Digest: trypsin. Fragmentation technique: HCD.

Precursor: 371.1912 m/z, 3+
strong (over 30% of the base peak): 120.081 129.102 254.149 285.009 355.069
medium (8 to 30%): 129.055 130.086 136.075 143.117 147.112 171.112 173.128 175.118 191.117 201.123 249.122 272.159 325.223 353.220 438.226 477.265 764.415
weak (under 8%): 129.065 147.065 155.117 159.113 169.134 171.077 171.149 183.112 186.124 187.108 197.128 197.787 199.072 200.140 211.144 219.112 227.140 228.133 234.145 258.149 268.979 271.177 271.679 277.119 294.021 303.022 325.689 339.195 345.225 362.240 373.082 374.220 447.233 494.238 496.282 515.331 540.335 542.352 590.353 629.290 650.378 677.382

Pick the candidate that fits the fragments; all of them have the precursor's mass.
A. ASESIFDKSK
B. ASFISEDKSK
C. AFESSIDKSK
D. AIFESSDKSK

Candidate C.

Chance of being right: 99%
Fragment annotation: 120.081 = imm F; 129.102 = y1-H2O; 130.086 = y1-NH3; 147.112 = y1; 191.117 = a2; 219.112 = b2; 234.145 = y2; 339.195 = y6^2; 362.240 = y3; 438.226 = y8-H2O^2; 447.233 = y8^2; 477.265 = y4; 590.353 = y5; 677.382 = y6; 764.415 = y7